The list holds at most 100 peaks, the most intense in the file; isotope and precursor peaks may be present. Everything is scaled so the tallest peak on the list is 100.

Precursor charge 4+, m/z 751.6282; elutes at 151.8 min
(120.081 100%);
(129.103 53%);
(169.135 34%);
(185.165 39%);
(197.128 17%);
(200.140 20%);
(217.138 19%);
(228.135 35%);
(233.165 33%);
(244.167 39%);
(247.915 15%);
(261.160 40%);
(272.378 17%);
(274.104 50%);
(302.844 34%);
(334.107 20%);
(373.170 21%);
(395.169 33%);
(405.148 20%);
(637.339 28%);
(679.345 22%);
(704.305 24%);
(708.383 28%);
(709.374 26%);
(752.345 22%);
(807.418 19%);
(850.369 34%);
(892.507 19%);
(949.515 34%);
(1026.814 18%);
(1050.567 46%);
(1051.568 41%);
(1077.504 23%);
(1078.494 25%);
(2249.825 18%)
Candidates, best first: {"EQHPETQLNIFLMSDAVTGALAHQQPK": "probable, 90%"}
PTMs: none | Bond coverage: 9 of 26 | From protein: Protein YchN (PMI0134, B4EU72) | Measured neutral mass: 3002.484 Da
Fragment ions: 120.081 [imm. F]; 129.103 [y1-H2O]; 200.140 [int LN-CO]; 228.135 [int LN]; 233.165 [int IF-CO]; 244.167 [y2]; 261.160 [int IF]; 274.104 [int SDA]; 334.107 [int MSD]; 373.170 [int SDAV]; 395.169 [b3]; 405.148 [int MSDA]; 637.339 [y5]; 704.305 [b6-H2O]; 708.383 [y6]; 850.369 [b7]; 892.507 [y8]; 949.515 [y9]; 1050.567 [y10]; 1051.568 [y10 iso1]; 1077.504 [b9]

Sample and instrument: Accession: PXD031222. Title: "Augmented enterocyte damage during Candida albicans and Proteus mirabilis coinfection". Organisms in this study: Candida albicans and Proteus mirabilis HI4320. The sample: strain: HI4320; medium: KBM cell culture medium; treatment: none (unconditioned medium); time: 5 h. Enzyme: trypsin. Instrument of acquisition: Q Exactive HF.